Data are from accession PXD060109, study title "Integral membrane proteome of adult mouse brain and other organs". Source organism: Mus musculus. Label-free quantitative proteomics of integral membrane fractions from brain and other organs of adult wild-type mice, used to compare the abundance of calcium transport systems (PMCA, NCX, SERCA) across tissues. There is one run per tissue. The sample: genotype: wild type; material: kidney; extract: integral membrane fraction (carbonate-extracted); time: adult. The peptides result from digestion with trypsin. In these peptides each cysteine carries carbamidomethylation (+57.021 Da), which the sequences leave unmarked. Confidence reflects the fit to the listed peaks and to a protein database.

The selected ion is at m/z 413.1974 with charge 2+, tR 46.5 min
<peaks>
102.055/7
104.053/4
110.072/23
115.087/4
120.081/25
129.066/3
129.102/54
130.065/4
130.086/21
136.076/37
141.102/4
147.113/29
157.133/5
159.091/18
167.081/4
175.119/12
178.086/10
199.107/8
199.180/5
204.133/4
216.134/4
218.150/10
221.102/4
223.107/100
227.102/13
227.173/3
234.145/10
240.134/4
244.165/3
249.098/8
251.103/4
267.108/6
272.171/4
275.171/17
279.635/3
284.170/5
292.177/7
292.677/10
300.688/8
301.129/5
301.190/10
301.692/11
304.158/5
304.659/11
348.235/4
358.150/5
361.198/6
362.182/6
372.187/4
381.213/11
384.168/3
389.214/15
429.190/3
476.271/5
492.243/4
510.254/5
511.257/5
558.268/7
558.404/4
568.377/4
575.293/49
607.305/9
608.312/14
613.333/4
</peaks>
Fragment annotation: 129.066: int. GA, 129.102: y1-H2O, 130.086: y1-NH3, 136.076: imm Y, 147.113: y1, 159.091: imm W, 218.150: y2, 223.107: a2, 251.103: b2, 275.171: y3, 279.635: y5-NH3++, 301.129: int. WN, 358.150: int. WNG, 372.187: y4-NH3, 389.214: y4, 429.190: int. WNGA, 558.268: y5-NH3, 575.293: y5
Proposed peptides:
* SYWNGAK - very strong, 99%
Mods: none | Chemical formula: C38H52N10O11 | Mass error: -1.8 ppm | Source protein: G-protein coupled receptor-associated protein LMBRD2 (Lmbrd2, Q8C561) | Location: 212-218 | Taxon: Mus musculus | Stretches of unproven order: S1-Y2